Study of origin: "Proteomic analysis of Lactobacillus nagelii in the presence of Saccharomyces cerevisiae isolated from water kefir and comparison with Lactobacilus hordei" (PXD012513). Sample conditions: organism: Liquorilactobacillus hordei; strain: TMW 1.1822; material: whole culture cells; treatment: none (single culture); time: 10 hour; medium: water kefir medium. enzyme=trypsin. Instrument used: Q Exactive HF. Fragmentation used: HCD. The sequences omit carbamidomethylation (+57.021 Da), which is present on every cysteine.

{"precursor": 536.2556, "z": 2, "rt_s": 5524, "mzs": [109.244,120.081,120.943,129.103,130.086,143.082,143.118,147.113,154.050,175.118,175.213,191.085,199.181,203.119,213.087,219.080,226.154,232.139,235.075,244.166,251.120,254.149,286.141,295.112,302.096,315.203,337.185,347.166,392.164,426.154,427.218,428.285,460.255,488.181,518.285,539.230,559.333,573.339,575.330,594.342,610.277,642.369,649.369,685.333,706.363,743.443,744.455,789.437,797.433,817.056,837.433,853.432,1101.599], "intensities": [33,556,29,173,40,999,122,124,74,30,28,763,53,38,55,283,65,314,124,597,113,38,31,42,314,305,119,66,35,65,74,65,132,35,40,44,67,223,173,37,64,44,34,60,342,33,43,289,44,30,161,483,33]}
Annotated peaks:
ion	m/z
a2	191.085
y2	244.166
Imm-F	120.081
y7	853.432
y6	706.363
y3	315.203
y7-CH4SO	789.437
b2	219.080
y1-H2O	129.103
y1	147.113
y7²⁺	427.218
y5	559.333
y4	428.285
y2-H2O	226.154
internal MFM[Oxidation]	426.154
y6-CH4SO	642.369
internal FM[Oxidation]	295.112
y1-NH3	130.086
Top hit: SMFM[Oxidation]MLAPK [0.60] / SMFMM[Oxidation]LAPK [0.40]
Same sequence; the site is what is uncertain.
Protein: Translation initiation factor IF-3 (infC, A0A3Q8CA23); Residues: 155-163